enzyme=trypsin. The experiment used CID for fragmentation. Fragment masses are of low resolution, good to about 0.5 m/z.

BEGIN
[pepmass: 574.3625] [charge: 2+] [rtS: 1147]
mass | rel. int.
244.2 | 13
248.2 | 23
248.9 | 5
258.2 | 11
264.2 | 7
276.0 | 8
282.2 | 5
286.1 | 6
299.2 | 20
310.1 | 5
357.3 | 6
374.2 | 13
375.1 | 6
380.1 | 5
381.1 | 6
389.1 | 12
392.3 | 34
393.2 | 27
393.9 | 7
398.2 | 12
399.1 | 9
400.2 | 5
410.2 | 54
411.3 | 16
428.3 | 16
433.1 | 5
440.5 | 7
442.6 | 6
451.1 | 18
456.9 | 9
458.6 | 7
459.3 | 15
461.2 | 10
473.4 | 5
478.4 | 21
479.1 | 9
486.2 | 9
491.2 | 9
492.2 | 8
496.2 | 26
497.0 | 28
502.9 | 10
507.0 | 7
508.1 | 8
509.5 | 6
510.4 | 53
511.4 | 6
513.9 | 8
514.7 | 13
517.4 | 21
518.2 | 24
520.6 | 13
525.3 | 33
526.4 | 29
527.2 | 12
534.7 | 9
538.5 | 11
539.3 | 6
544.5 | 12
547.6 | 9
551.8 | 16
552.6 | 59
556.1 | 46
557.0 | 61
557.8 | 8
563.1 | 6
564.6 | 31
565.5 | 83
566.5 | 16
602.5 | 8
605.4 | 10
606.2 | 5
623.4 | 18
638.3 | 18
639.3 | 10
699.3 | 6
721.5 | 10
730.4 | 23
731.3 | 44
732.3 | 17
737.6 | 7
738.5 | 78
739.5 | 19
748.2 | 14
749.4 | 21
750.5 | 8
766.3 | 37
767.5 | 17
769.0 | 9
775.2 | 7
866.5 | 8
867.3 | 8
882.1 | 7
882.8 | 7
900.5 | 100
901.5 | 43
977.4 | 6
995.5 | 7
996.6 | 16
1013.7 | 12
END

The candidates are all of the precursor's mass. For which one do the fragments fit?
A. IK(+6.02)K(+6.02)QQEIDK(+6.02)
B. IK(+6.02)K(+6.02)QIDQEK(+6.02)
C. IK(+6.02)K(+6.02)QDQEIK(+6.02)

It is B, IK(+6.02)K(+6.02)QIDQEK(+6.02). A count of matched b and y ions gives 11 for A, 14 for B and 9 for C.

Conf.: confident, 99%
Fragment matches:
* 282.2 = y2
* 410.2 = y3
* 525.3 = y4
* 638.3 = y5
* 766.3 = y6
* 900.5 = y7
* 248.2 = b2
* 510.4 = b4
* 623.4 = b5
* 738.5 = b6
* 866.5 = b7
* 995.5 = b8
* 264.2 = y2-H2O
* 508.1 = y4-NH3
* 605.4 = b5-H2O
* 565.5 = precursor-H2O++
* 411.3 = y3 M+1
* 511.4 = b4 M+1
* 639.3 = y5 M+1
* 739.5 = b6 M+1
* 767.5 = y6 M+1
* 901.5 = y7 M+1